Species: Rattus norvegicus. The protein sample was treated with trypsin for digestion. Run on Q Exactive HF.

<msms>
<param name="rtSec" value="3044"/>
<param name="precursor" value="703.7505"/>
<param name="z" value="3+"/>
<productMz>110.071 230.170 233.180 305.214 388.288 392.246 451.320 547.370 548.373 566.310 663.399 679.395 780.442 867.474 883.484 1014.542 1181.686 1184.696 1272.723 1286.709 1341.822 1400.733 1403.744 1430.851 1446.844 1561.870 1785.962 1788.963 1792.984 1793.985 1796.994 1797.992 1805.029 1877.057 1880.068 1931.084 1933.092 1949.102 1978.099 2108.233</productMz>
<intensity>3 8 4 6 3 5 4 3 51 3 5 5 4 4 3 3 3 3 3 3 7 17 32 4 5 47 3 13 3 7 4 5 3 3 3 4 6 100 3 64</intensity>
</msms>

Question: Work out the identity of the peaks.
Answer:
- y2, 548.37
- b9, 1561.87
- whole tag, 305.21
- b4, 679.40
- b1, 392.25
- y3, 663.40
- b8, 1446.84
- b5, 780.44
- y1, 451.32
- y7, 1430.85
- b6, 867.47
- b3, 566.31
- b7, 1014.54

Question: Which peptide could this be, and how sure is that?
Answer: (tmtpro)-SSSITSFK(tmtpro)DPK(tmtpro) 0.99